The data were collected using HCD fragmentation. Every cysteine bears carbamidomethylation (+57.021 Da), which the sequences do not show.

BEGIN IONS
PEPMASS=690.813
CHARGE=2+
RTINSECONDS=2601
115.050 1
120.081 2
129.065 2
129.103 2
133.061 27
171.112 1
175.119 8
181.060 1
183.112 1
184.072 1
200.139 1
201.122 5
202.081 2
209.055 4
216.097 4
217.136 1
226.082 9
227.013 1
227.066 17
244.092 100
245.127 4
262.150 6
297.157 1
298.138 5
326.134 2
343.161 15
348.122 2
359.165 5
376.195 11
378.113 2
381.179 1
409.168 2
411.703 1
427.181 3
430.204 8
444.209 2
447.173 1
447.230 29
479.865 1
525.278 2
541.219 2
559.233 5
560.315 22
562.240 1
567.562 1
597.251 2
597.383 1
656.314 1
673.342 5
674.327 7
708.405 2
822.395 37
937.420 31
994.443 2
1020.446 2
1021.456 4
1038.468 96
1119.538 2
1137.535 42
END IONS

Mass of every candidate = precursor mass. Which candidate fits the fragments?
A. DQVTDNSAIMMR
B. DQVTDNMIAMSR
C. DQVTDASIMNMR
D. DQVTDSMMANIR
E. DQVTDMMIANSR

Answer: E
Per candidate, the matched b and y ions number 10 for A, 11 for B, 10 for C, 10 for D and 14 for E.

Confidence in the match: 99%
Fragment matches:
mz,ion
175.12,y1 +R
262.15,y2 +S
376.20,y3 +N
447.23,y4 +A
560.32,y5 +I
822.40,y7 +MM
411.70,y7(2+)
937.42,y8 +D
1038.47,y9 +T
1137.54,y10 +V
244.09,b2 +DQ
343.16,b3 +V
444.21,b4 +T
559.23,b5 +D
245.13,y2-NH3
359.17,y3-NH3
430.20,y4-NH3
673.34,y6-H2O
674.33,y6-NH3
1020.45,y9-H2O
1119.54,y10-H2O
226.08,b2-H2O
227.07,b2-NH3
326.13,b3-NH3
427.18,b4-NH3
541.22,b5-H2O
216.10,a2
183.11,internal VT-H2O
184.07,internal NS-H2O
201.12,internal VT
202.08,internal NS
348.12,internal TDM
378.11,internal DMM